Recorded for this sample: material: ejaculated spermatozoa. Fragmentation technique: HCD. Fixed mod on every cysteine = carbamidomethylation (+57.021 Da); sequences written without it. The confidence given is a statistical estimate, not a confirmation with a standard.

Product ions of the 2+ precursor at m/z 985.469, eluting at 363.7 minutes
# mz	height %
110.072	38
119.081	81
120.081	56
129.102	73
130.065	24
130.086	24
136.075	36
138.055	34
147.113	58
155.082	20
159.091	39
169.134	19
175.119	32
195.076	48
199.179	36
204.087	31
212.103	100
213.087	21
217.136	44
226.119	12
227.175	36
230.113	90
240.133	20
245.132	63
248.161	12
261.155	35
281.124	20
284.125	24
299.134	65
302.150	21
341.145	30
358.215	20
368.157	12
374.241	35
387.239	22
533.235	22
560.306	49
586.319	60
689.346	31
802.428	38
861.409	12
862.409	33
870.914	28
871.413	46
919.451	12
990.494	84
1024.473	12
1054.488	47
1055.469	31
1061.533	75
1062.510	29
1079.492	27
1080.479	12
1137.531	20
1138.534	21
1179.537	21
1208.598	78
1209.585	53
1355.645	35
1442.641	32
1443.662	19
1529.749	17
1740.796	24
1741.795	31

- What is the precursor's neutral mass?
  From (m/z − 1.00728) × 2 we get 1968.923 Da.

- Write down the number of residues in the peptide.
  It has 18 residues.

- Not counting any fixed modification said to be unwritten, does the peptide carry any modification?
  No, none to report.

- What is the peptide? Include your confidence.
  {"TQPNSSFFAGMLEGELNK": "99%"}

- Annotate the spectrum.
  212.103 [b2-H2O] | 230.113 [b2] | 990.494 [y9] | 1208.598 [y11] | 1061.533 [y10] | 129.102 [y1-H2O] | 299.134 [int(PNS)] | 147.113 [y1] | 120.081 [immonium F] | 560.306 [y5] | 871.413 [y16^2 M+1] | 802.428 [y7] | 1355.645 [y12] | 261.155 [y2] | 374.241 [y3] | 862.409 [y16-NH3^2] | 689.346 [y6] | 870.914 [y16^2] | 130.086 [y1-NH3] | 533.235 [int(PNSSF)] | 213.087 [b2-NH3] | 281.124 [int(PNS-H2O)] | 1529.749 [y14]

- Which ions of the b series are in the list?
  b2.

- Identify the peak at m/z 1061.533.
  m/z 1061.533: y10, the last 10 residues (AGMLEGELNK), charge 1+.

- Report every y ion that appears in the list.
  y1, y2, y3, y5, y6, y7, y9, y10, y11, y12, y14 and y16.

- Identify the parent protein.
  Fibronectin type III domain-containing protein 8 (FNDC8, Q8TC99), residues 103 to 120.